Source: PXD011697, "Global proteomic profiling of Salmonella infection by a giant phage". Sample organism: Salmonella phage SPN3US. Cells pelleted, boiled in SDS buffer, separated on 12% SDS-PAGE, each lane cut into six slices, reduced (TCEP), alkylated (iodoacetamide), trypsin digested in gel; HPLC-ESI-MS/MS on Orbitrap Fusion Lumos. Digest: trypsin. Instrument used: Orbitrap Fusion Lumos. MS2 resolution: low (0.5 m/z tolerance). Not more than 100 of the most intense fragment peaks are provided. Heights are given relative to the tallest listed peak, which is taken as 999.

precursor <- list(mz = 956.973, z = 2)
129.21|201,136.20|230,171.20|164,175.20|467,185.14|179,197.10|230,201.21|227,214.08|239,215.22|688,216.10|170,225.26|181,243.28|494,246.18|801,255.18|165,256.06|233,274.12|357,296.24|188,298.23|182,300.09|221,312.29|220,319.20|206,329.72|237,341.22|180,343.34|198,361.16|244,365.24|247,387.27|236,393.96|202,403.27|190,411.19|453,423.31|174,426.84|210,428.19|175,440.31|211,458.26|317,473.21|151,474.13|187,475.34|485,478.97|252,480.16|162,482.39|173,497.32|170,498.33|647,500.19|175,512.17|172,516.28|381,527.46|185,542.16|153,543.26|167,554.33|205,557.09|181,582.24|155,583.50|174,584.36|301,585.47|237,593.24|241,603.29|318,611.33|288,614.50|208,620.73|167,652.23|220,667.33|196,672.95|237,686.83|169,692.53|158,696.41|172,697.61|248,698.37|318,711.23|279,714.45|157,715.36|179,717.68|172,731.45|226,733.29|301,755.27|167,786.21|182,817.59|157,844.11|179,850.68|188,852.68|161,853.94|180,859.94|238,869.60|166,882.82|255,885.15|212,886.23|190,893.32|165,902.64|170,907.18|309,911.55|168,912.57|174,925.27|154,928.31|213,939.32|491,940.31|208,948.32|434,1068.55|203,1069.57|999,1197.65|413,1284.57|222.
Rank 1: EIADSLSQLPQQQNDAR 99%
Modified residues: none
Formula: C78H129N25O31
Monoisotopic mass: 1911.9286 Da
Share of listed intensity explained: 35%
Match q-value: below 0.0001
Neutral mass: 1911.931 Da
Residues whose order the peaks leave open: E1-I2, A3-S5, P10-Q11
Peak identities: 175.20 y1, 215.22 a2, 225.26 b2-H2O, 243.28 b2, 246.18 y2, 296.24 b3-H2O, 361.16 y3, 411.19 b4-H2O, 458.26 y4-NH3, 475.34 y4, 478.97 y8++, 498.33 b5-H2O, 516.28 b5, 603.29 y5, 611.33 b6-H2O, 698.37 b7-H2O, 731.45 y6, 948.32 prec-H2O++, 1069.57 y9, 1197.65 y10, 1284.57 y11